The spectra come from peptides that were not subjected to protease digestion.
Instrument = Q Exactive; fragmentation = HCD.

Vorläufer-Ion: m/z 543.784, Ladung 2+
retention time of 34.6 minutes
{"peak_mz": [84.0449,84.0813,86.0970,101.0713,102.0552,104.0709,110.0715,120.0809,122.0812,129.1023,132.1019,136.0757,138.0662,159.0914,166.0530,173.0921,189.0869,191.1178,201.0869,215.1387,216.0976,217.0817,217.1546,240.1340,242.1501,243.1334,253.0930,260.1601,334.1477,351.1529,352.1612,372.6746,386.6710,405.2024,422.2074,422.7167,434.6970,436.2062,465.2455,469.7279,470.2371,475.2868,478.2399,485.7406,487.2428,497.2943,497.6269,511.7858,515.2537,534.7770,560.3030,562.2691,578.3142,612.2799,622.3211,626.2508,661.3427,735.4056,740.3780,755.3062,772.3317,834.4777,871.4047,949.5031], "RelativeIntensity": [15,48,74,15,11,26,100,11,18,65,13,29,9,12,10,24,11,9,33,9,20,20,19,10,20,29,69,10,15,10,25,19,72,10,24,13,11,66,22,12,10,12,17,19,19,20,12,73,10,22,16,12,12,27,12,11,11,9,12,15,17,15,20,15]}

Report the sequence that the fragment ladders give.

A precursor at m/z 543.784 with charge 2+ means a neutral mass of 1085.553 Da.

In the y series, reading runs from the C-terminus and begins at water plus a proton (19.018):
y1 132.1019: +113.0841 = L/I
y2 260.1601: +128.0582 = Q
y4 475.2868: +215.1267 = possibly K + S
y5 622.3211: +147.0343 = M(+15.99)
y6 735.4056: +113.0845 = L/I
y7 834.4777: +99.0721 = V
y8 949.5031: +115.0254 = D
Going from the last y ion to the whole peptide (MH+): 137.06 = H

b ladder, starting at 1.007 for a proton, read from the N-terminus:
b2 253.0930: +252.0857 = possibly D + H
b3 352.1612: +99.0682 = V
b4 465.2455: +113.0843 = L/I
b5 612.2799: +147.0344 = M(+15.99)
b6 740.3780: +128.0981 = K
From the final b ion to the full peptide (MH+, water subtracted): 328.17 = residues not identified by this step

b 740.3780 plus y 260.1601 differs from the neutral mass plus two protons by 87.03 = S

Result: HDVIM[+15.9949]KSQL, 1085.554 Da (calculated). The steps do not tell L from I, so the letters chosen there are not shown by the ladders.

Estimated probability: 99%
Matched peaks: immonium Q-17 84.0449; immonium K-17 84.0813; immonium L/I 86.0970; immonium Q 101.0713; immonium H 110.0715; y1 132.1019; y2-18 242.1501; y2-17 243.1334; b2 253.0930; y2 260.1601; b3-18 334.1477; b3 352.1612; b7-18(2+) 405.2024; b4 465.2455; b8-17(2+) 469.7279; y4 475.2868; b8(2+) 478.2399; p-64(2+) 511.7858; p-18(2+) 534.7770; b5 612.2799; y5 622.3211; y6 735.4056; b6 740.3780; y7 834.4777; y8 949.5031